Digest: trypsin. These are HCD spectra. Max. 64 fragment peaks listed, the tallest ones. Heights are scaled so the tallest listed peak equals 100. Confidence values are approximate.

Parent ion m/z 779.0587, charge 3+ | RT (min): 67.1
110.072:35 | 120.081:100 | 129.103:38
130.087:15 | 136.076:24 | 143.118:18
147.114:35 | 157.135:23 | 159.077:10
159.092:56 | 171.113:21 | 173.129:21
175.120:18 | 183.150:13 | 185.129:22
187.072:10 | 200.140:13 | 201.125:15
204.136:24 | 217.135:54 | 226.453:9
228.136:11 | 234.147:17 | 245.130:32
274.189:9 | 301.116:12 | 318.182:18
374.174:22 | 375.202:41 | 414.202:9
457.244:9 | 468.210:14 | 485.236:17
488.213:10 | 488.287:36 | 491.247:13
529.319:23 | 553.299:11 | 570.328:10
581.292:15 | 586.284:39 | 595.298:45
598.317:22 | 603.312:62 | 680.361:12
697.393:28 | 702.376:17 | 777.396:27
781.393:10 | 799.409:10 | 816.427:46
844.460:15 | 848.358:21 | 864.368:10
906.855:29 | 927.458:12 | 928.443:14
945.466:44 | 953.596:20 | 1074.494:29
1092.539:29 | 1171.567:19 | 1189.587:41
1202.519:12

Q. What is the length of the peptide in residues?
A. It contains 23 residues.

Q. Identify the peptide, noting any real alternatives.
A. LAGENIVFASGSPFENVDLGNGK
Reliability: confident
Also possible: nothing close

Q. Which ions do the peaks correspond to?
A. 147.114 = y1, 204.136 = y2, 318.182 = y3, 375.202 = y4, 488.287 = y5, 603.312 = y6, 702.376 = y7, 816.427 = y8, 945.466 = y9, 1092.539 = y10, 1189.587 = y11, 595.298 = y11 2+, 185.129 = b2, 485.236 = b5, 598.317 = b6, 697.393 = b7, 844.460 = b8, 129.103 = y1-H2O, 130.087 = y1-NH3, 586.284 = y6-NH3, 799.409 = y8-NH3, 927.458 = y9-H2O, 928.443 = y9-NH3, 1171.567 = y11-H2O, 468.210 = b5-NH3, 581.292 = b6-NH3, 680.361 = b7-NH3, 157.135 = a2, 457.244 = a5, 570.328 = a6, 143.118 = internal-LG-CO, 159.077 = internal-AS, 171.113 = internal-LG, 187.072 = internal-GE, 200.140 = internal-NI-CO, 217.135 = internal-PF-CO, 228.136 = internal-NI, 245.130 = internal-PF, 301.116 = internal-GEN, 374.174 = internal-PFE, 414.202 = internal-GENI, 488.213 = internal-PFEN, 120.081 = imm. F

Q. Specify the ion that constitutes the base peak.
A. At m/z 120.081: imm. F, corresponding to the immonium ion of phenylalanine.